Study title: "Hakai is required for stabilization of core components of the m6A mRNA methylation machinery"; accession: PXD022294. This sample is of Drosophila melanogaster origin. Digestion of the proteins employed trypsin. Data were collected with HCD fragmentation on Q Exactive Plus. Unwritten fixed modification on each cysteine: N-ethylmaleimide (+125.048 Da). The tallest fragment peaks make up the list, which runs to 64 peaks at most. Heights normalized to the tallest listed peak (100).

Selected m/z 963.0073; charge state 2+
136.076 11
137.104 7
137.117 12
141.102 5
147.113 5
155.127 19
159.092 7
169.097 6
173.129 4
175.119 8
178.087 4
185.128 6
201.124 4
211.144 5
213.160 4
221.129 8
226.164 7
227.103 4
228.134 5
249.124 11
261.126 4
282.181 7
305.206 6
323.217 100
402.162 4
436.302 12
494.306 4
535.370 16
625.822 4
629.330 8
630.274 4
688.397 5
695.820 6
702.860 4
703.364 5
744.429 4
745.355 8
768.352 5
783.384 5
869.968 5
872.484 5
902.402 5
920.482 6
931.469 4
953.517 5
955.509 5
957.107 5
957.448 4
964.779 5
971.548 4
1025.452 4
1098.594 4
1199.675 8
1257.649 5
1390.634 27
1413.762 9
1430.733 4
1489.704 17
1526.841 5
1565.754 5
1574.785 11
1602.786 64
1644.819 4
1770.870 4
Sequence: GEFSEWR(+10)PYIDVLPAK(+8) [0.99]
PTMs: a heavy SILAC label on R7 and a heavy SILAC label on K16
Formula: C78[13C]12H131N15[15N]6O25
Calculated mass: 1923.9850 Da
Error: +7.8 ppm
Explained intensity: 64%
Cleavages seen: 8 of 15
Protein match: Actin-histidine N-methyltransferase (Setd3, Q9W3U1)
Position in protein: 201-216
Protein's organism: Drosophila melanogaster
Measured neutral mass: 1924.000 Da
Assignments:
136.076 11 imm Y
137.104 7 ?
137.117 12 y_1-H2O
141.102 5 PA-CO internal
147.113 5 ?
155.127 19 y_1
159.092 7 imm W
169.097 6 PA internal
173.129 4 ?
175.119 8 ?
178.087 4 ?
185.128 6 ?
201.124 4 ?
211.144 5 LP internal
213.160 4 VL internal
221.129 8 ?
226.164 7 y_2
227.103 4 ?
228.134 5 ?
249.124 11 ?
261.126 4 PY internal
282.181 7 LPA internal
305.206 6 y_3-H2O
323.217 100 y_3
402.162 4 ?
436.302 12 y_4
494.306 4 ?
535.370 16 y_5
625.822 4 ?
629.330 8 ?
630.274 4 ?
688.397 5 y_11 2+
695.820 6 b_11 2+
702.860 4 ?
703.364 5 ?
744.429 4 ?
745.355 8 b_12 2+
768.352 5 ?
783.384 5 ?
869.968 5 y_14 2+
872.484 5 ?
902.402 5 b_7
920.482 6 ?
931.469 4 ?
953.517 5 ?
955.509 5 ?
957.107 5 ?
957.448 4 ?
964.779 5 ?
971.548 4 ?
1025.452 4 ?
1098.594 4 ?
1199.675 8 ?
1257.649 5 ?
1390.634 27 b_11
1413.762 9 ?
1430.733 4 ?
1489.704 17 b_12
1526.841 5 ?
1565.754 5 ?
1574.785 11 a_13
1602.786 64 b_13
1644.819 4 ?
1770.870 4 b_15